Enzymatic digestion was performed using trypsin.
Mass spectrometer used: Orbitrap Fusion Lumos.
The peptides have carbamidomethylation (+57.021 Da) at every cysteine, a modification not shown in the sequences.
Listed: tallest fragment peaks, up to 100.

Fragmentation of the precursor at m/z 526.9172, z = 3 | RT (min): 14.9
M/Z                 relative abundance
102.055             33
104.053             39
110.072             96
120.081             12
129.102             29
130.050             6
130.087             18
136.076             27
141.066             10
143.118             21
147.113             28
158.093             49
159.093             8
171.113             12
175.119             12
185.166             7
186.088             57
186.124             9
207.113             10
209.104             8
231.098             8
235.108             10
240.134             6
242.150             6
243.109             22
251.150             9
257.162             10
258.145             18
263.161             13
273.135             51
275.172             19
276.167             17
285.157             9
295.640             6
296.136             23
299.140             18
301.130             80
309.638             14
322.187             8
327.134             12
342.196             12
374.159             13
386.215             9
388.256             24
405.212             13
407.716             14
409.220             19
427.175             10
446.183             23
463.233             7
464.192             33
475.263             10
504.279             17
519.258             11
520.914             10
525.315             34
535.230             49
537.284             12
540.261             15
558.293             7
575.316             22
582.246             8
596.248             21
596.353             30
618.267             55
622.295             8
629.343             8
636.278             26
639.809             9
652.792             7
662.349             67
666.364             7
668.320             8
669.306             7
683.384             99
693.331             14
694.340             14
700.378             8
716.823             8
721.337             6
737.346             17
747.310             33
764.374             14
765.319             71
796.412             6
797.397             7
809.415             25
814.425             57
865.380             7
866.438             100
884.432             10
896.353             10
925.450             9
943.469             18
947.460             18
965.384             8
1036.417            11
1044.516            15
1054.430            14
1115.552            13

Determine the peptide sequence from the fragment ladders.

Since the precursor at m/z 526.9172 has charge 3+, its neutral mass is 1577.730 Da.

y series, C-terminal end first, starting from the mass of water plus a proton (19.018):
y1 147.113: +128.095 = K
y2 275.172: +128.059 = Q
y3 388.256: +113.084 = L/I
y4 525.315: +137.059 = H
y5 596.353: +71.038 = A
y6 683.384: +87.031 = S
y7 814.425: +131.041 = M
y8 943.469: +129.044 = E
y9 1044.516: +101.047 = T
y10 1115.552: +71.036 = A
Remainder from the last y ion to MH+: 463.19 = an unread stretch

Starting from a proton (1.007), the b series reads from the N-terminus:
b2 301.130: +300.123 = a gap that fits H + Y, or N + W (order open)
b3 464.192: +163.062 = Y
b4 535.230: +71.038 = A
b5 636.278: +101.048 = T
b6 765.319: +129.041 = E
b7 896.353: +131.034 = M
b9 1054.430: +158.077 = a gap that fits A + S, or G + T (order open)

Partial sequence: {300.123}YATEMSAHLQK. Mass does not tell L from I, so L stands for either.

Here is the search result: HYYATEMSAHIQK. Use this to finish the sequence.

- HY: calculated 300.122, observed 300.123
The whole peptide comes to 1577.730 Da, against 1577.730 measured.

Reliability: 0.99
Ions assigned: 102.055: immonium E, 104.053: immonium M, 110.072: immonium H, 129.102: y1-H2O, 130.087: y1-NH3, 136.076: immonium Y, 147.113: y1, 207.113: int(YA-CO), 209.104: int(AH), 231.098: int(TE), 235.108: int(YA), 242.150: int(IQ), 251.150: int(HI), 257.162: y2-H2O, 258.145: y2-NH3, 263.161: y4^2, 273.135: a2, 275.172: y2, 296.136: int(SAH), 299.140: int(YY-CO), 301.130: b2, 309.638: b5-H2O^2, 322.187: int(AHI), 327.134: int(YY), 342.196: y6^2, 374.159: b6-H2O^2, 388.256: y3, 407.716: y7^2, 409.220: int(SAHI), 427.175: int(MSAH), 446.183: b3-H2O, 463.233: y8-H2O^2, 464.192: b3, 520.914: p-H2O^3, 525.315: y4, 535.230: b4, 596.248: b10^2, 596.353: y5, 618.267: b5-H2O, 636.278: b5, 639.809: y11^2, 652.792: b11^2, 666.364: y6-NH3, 683.384: y6, 716.823: b12^2, 721.337: y12^2, 747.310: b6-H2O, 765.319: b6, 796.412: y7-H2O, 797.397: y7-NH3, 814.425: y7, 896.353: b7, 925.450: y8-H2O, 943.469: y8, 965.384: b8-H2O, 1036.417: b9-H2O, 1044.516: y9, 1054.430: b9, 1115.552: y10
Apparently also in the isolation window: NAGFSAVETR, 2+, precursor 526.27. Ions: 175.119: y1, 186.088: b2, 243.109: b3, 276.167: y2, 405.212: y3, 504.279: y4, 575.316: y5, 662.349: y6, 809.415: y7, 866.438: y8